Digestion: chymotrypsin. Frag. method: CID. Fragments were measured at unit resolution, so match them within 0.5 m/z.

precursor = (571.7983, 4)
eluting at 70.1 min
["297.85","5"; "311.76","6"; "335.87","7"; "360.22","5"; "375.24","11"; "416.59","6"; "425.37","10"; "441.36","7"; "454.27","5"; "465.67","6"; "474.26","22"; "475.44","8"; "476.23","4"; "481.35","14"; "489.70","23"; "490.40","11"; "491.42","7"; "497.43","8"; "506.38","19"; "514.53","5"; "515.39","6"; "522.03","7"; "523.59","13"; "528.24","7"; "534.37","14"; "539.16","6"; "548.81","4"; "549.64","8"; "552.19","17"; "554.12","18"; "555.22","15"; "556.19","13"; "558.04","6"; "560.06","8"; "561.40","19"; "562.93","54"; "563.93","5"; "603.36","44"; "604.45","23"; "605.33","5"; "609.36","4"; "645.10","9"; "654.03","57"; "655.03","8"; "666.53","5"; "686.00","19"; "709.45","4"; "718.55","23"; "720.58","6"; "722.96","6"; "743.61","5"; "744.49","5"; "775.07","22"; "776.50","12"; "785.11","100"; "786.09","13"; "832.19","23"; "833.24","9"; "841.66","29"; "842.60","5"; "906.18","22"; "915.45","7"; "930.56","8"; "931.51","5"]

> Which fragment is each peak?
y3 +SRL = 375.24 | y4 +V = 474.26 | y5 +E = 603.36 | y11^2 = 654.03 | y13^2 +LE = 775.07 | y14^2 +N = 832.19 | b8^2 = 425.37 | b9^2 +E = 489.70 | b13^2 = 720.58 | b14^2 +E = 785.11 | b15^2 +I = 841.66 | b15^3 = 561.40 | b16^2 +E = 906.18 | y12^2 or b19^3 = 718.55 | y4 isotope = 475.44 | y5 isotope = 604.45

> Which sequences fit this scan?
GAHQEVNLEPHVQEIEVSRL
How sure: confident

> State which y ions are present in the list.
y3, y4, y5, y11, y13 and y14.

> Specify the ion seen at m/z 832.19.
The peak at m/z 832.19 is the ion y14^2, which here means the last 14 residues (NLEPHVQEIEVSRL), charge 2+.

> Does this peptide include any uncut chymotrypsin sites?
1, after L8.